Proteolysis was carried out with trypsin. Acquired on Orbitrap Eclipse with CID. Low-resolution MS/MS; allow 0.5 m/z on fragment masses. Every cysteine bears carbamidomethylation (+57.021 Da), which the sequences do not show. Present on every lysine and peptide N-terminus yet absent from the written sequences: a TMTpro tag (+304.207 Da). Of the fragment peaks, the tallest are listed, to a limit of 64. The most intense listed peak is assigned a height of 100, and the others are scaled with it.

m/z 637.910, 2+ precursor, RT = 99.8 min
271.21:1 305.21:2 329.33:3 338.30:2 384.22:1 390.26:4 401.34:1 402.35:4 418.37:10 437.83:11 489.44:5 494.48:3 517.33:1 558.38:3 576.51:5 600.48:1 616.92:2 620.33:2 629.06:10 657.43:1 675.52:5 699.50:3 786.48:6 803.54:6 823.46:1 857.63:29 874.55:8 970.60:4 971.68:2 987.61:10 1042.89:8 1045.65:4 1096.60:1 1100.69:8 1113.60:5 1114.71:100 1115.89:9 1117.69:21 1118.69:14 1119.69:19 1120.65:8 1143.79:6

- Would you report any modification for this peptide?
  Modifications to report: none.

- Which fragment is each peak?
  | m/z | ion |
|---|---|
| 401.34 | y3 +LLR |
| 699.50 | y6 +VQA |
| 857.63 | y8 +AS |
| 418.37 | b1 +L |
| 489.44 | b2 +A |
| 576.51 | b3 +S |
| 675.52 | b4 +V |
| 803.54 | b5 +Q |
| 874.55 | b6 +A |
| 987.61 | b7 +L |
| 1100.69 | b8 +L |
| 558.38 | b3-18 |
| 657.43 | b4-18 |
| 970.60 | b7-17 |
| 390.26 | a1 |
| 629.06 | p-18(2+) |
| 971.68 | b7-17 iso1 |

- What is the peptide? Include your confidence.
  LASVQALLR
Certainty: 99%

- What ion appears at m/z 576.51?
  The ion b3 gives the peak at m/z 576.51; it corresponds to the first 3 residues (LAS), charge 1+.

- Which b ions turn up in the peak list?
  b1, b2, b3, b4, b5, b6, b7 and b8.

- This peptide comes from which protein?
  Spectrin alpha chain, non-erythrocytic 1 (Sptan1, P16546), residues 287 to 295.

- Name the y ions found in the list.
  y3, y6 and y8.